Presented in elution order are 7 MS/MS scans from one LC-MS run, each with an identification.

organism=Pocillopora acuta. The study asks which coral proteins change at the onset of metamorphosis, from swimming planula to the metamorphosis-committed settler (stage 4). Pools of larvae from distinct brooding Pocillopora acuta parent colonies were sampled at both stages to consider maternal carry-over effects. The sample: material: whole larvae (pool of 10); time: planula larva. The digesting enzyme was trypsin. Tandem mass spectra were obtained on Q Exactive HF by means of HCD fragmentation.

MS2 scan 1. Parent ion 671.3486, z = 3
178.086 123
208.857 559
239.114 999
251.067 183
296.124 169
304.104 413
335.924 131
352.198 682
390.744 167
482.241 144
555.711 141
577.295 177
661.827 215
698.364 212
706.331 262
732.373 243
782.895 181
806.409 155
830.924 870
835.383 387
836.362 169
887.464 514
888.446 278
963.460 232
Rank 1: THLPTKEEIKEEATETR 90%
Calculated mass: 2011.0222 Da
Mass error: +0.9 ppm
Identified fragments:
577.295,y5
706.331,y6 +E
835.383,y7 +E
482.241,y8^2+ +K
830.924,y14^2+
887.464,y15^2+ +L
239.114,b2 +TH
352.198,b3 +L

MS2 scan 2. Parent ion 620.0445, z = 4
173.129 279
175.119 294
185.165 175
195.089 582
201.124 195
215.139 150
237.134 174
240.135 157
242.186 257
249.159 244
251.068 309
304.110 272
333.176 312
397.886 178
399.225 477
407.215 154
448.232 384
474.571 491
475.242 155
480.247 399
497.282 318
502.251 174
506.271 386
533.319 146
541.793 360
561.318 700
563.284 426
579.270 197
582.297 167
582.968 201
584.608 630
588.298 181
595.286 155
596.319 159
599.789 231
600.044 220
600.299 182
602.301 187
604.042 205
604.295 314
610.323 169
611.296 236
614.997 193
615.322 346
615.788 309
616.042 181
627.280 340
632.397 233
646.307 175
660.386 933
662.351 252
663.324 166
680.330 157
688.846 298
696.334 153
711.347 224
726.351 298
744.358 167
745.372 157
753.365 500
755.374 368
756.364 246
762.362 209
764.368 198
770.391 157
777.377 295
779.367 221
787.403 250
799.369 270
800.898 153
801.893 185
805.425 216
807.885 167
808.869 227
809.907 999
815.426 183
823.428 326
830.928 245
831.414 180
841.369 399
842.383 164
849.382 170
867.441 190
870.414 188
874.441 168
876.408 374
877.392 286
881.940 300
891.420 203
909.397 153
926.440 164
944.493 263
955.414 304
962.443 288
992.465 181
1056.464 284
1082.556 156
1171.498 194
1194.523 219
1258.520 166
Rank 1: HGPVGLVHVDAHSDTNDVM(ox)FGEK 99%
Calculated mass: 2476.1441 Da
Mass error: +1.9 ppm
Identified fragments:
333.176,y3 +GEK
480.247,y4 +F
627.280,y5 +M(ox)
726.351,y6 +V
841.369,y7 +D
955.414,y8 +N
1056.464,y9 +T
1171.498,y10 +D
1258.520,y11 +S
909.397,y16^2+
696.334,y19^3+ +GLV
195.089,b2 +HG
448.232,b5 +PVG
561.318,b6 +L
660.386,b7 +V
399.225,b8^2+ +H
506.271,b10^2+ +VD
1082.556,b11 +A
541.793,b11^2+
610.323,b12^2+ +H
407.215,b12^3+
711.347,b14^2+ +SD
474.571,b14^3+
876.408,b17^2+ +TND
584.608,b17^3+
563.284,y5-64
662.351,y6-64
777.377,y7-64
891.420,y8-64
992.465,y9-64
1194.523,y11-64
877.392,y16-64^2+
533.319,a6
604.042,prec-64^4+
615.788,prec-17^4+
604.295,prec-64^4+ iso1
616.042,prec-17^4+ iso1

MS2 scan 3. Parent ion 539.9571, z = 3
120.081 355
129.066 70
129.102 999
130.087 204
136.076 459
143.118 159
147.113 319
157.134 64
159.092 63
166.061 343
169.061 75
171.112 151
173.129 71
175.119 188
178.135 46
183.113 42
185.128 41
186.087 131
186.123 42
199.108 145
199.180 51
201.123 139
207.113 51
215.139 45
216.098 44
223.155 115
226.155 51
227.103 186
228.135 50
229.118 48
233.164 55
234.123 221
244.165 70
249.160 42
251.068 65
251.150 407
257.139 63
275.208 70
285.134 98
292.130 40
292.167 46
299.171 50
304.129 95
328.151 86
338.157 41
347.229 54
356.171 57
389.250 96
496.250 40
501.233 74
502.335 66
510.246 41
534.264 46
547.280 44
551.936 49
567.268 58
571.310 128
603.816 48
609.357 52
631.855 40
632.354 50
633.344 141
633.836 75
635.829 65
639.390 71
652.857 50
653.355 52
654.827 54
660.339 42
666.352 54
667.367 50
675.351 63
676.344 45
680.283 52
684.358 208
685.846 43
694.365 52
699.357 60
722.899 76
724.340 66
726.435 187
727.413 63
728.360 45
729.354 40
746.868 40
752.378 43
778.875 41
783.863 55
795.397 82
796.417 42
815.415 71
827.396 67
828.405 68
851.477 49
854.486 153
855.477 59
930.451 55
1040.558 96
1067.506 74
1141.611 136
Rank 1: IHPETWQSHITLR 99%
Calculated mass: 1616.8423 Da
Mass error: +4.4 ppm
Identified fragments:
175.119,y1 +R
389.250,y3 +TL
502.335,y4 +I
639.390,y5 +H
726.435,y6 +S
854.486,y7 +Q
1040.558,y8 +W
1141.611,y9 +T
571.310,y9^2+
635.829,y10^2+ +E
684.358,y11^2+ +P
251.150,b2 +IH
186.123,y3-18^2+
675.351,y11-18^2+
223.155,a2
328.151,int. PET
159.092,immonium W

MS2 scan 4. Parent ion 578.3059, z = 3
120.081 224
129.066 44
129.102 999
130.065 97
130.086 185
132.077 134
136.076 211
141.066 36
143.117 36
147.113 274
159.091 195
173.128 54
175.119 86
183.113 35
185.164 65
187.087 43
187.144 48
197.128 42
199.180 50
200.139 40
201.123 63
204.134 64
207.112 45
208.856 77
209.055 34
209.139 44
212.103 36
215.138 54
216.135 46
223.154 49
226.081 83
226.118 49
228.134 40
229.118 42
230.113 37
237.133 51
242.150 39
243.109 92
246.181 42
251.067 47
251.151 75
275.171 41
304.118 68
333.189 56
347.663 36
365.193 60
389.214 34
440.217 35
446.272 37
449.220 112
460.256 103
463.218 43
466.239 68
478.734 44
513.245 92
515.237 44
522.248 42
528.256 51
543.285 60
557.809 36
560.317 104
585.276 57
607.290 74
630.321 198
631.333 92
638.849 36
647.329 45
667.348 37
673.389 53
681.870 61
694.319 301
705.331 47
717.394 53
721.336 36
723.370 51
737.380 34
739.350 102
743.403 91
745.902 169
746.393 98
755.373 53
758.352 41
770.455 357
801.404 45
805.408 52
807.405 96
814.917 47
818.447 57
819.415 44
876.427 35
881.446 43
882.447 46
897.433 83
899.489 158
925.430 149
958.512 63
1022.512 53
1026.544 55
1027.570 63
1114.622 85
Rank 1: NQGATFSKEPLNLTGR 99%
Calculated mass: 1731.8904 Da
Mass error: +3.2 ppm
Identified fragments:
175.119,y1 +R
333.189,y3 +TG
446.272,y4 +L
560.317,y5 +N
673.389,y6 +L
770.455,y7 +P
899.489,y8 +E
1027.570,y9 +K
1114.622,y10 +S
557.809,y10^2+
681.870,y12^2+ +TF
717.394,y13^2+ +A
745.902,y14^2+ +G
243.109,b2 +NQ
543.285,y5-17
737.380,y14-17^2+
801.404,y15-17^2+
226.081,b2-17
522.248,b10-17^2+
212.103,int. GAT-18
230.113,int. GAT
120.081,immonium F

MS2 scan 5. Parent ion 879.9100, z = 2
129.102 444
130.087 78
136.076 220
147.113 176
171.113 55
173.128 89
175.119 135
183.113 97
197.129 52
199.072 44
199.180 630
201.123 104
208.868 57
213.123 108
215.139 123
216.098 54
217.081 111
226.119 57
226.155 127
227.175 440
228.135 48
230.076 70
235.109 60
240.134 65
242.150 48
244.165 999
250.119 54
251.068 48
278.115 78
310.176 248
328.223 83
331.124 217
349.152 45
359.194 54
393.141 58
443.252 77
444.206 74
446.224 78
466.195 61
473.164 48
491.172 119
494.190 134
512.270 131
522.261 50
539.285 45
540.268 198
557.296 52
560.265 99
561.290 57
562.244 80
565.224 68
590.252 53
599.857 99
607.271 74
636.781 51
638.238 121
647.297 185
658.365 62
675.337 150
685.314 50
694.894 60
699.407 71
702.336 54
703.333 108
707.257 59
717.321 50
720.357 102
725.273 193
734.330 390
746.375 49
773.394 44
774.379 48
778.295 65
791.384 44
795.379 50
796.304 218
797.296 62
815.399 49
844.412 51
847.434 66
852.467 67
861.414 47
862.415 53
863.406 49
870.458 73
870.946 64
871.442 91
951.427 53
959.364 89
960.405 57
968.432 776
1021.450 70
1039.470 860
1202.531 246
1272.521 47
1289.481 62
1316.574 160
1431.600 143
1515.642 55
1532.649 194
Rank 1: LLTDNYASFSSNSDPK 99%
Calculated mass: 1757.8108 Da
Mass error: -3.0 ppm
Identified fragments:
147.113,y1 +K
244.165,y2 +P
359.194,y3 +D
446.224,y4 +S
560.265,y5 +N
647.297,y6 +S
734.330,y7 +S
968.432,y9 +SF
1039.470,y10 +A
1202.531,y11 +Y
1316.574,y12 +N
1431.600,y13 +D
1532.649,y14 +T
227.175,b2 +LL
328.223,b3 +T
443.252,b4 +D
557.296,b5 +N
720.357,b6 +Y
129.102,y1-18
130.087,y1-17
226.155,y2-18
1021.450,y10-18
539.285,b5-18
540.268,b5-17
703.333,b6-17
199.180,a2
197.129,int. LT-18
199.072,int. TD-18
215.139,int. LT
217.081,int. TD
230.076,int. DN
235.109,int. YA
250.119,int. NY-28
278.115,int. NY
331.124,int. TDN
349.152,int. NYA
393.141,int. DNY
444.206,int. LTDN
494.190,int. TDNY
136.076,immonium Y

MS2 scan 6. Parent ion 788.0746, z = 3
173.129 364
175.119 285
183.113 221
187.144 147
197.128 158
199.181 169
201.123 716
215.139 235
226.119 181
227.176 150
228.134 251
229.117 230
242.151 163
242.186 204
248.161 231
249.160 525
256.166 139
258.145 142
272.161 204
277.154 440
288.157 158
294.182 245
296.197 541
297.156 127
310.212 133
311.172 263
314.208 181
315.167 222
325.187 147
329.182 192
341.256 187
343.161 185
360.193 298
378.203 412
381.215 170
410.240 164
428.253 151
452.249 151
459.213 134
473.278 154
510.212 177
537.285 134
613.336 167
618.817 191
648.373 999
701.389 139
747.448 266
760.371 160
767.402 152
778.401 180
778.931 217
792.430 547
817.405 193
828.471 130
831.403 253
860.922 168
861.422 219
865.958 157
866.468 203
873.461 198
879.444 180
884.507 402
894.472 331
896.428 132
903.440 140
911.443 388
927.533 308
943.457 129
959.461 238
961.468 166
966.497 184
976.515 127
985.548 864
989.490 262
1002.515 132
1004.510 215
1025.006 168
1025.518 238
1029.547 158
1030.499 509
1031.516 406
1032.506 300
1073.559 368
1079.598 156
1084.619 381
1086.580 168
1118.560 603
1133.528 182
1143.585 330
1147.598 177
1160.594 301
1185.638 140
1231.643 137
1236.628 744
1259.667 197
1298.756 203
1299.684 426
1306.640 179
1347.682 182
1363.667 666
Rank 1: ISIAGVTSGNVGYLAQAM(ox)HEVTK 99%
Calculated mass: 2361.1998 Da
Mass error: +0.9 ppm
Identified fragments:
248.161,y2 +TK
613.336,y5 +HEV
760.371,y6 +M(ox)
831.403,y7 +A
959.461,y8 +Q
1030.499,y9 +A
1143.585,y10 +L
1306.640,y11 +Y
1363.667,y12 +G
817.405,y15^2+ +GNV
860.922,y16^2+ +S
911.443,y17^2+ +T
989.490,y19^2+ +GV
1025.006,y20^2+ +A
201.123,b2 +IS
314.208,b3 +I
767.402,y7-64
966.497,y9-64
879.444,y17-64^2+
183.113,b2-18
296.197,b3-18
173.129,a2
228.134,int. AGV
242.151,int. IAG
258.145,int. GVT
272.161,int. SIA
288.157,int. VTS
329.182,int. SIAG
861.422,y16^2+ iso1

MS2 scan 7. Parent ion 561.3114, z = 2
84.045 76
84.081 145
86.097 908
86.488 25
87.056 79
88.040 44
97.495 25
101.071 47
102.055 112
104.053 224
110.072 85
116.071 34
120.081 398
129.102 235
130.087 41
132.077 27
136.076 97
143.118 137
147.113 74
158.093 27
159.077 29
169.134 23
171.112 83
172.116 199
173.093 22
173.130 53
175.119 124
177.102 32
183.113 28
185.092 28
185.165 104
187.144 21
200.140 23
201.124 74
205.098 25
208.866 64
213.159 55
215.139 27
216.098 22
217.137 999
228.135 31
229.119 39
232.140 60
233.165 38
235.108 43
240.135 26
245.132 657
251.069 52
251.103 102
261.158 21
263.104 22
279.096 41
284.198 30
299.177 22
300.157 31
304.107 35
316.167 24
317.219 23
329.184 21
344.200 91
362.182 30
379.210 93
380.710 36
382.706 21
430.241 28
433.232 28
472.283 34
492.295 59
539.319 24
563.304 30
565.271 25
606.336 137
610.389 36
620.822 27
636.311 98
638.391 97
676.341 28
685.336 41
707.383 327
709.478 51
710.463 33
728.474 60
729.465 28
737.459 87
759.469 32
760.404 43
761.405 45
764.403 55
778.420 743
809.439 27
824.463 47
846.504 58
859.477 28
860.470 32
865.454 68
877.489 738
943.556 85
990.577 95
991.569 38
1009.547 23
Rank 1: MLVATNLFGR 99%
Calculated mass: 1120.6063 Da
Mass error: +1.7 ppm
Identified fragments:
175.119,y1 +R
232.140,y2 +G
379.210,y3 +F
492.295,y4 +L
606.336,y5 +N
707.383,y6 +T
778.420,y7 +A
877.489,y8 +V
990.577,y9 +L
245.132,b2 +ML
344.200,b3 +V
158.093,y1-17
362.182,y3-17
760.404,y7-18
380.710,y7-18^2+
859.477,y8-18
860.470,y8-17
430.241,y8-18^2+
217.137,a2
143.118,int. VA-28
171.112,int. VA
173.093,int. AT
177.102,int. FG-28
185.165,int. LV-28
200.140,int. NL-28
205.098,int. FG
213.159,int. LV
216.098,int. TN
228.135,int. NL
233.165,int. LF-28
261.158,int. LF
284.198,int. LVA
329.184,int. TNL
86.097,immonium L/I
87.056,immonium N
104.053,immonium M
120.081,immonium F